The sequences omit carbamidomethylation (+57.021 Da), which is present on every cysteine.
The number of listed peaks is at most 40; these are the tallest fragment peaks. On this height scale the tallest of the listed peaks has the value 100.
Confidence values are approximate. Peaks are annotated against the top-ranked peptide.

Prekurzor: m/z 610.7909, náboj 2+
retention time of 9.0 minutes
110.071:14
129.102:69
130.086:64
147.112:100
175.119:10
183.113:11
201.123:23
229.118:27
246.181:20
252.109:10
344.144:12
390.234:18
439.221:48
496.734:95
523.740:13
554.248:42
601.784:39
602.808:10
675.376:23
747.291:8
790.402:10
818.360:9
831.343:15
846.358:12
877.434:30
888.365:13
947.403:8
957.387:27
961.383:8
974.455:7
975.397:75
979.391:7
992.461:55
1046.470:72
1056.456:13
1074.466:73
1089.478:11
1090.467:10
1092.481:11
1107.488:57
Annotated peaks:
ion	m/z
y1-H2O	129.10
y1-NH3	130.09
y1	147.11
a2	201.12
b2	229.12
y2	246.18
b3	344.14
y4	390.23
y8^2	439.22
y9^2	496.73
y10^2	554.25
precursor-H2O^2	601.78
y6	675.38
y7	790.40
b7	831.34
y8	877.43
b8	888.37
a9	947.40
b9-H2O	957.39
y9-H2O	974.46
b9	975.40
y9	992.46
a10	1046.47
b10-H2O	1056.46
b10	1074.47
y10-H2O	1089.48
y10-NH3	1090.47
y10	1107.49
Candidate: LDDSDREGSVK
Estimated confidence: 0.99
Also possible: none in contention
Modified residues: none | Elemental formula: C48H81N15O22 | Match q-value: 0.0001 | Protein: Interferon-induced protein with tetratricopeptide repeats 5 (IFIT5, Q13325) | Residues: 187-197 | Measured neutral mass: 1219.567 Da | Order not fixed by the main ion series: R6-E7

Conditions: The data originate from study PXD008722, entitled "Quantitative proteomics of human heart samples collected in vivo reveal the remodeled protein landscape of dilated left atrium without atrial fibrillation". The sample was prepared from Homo sapiens. Sample details: material: right atrium biopsy; clinical group: mitral valve regurgitation; fraction: 2. The peptides come from proteins digested with trypsin. Spectra from Q Exactive, fragmentation method HCD.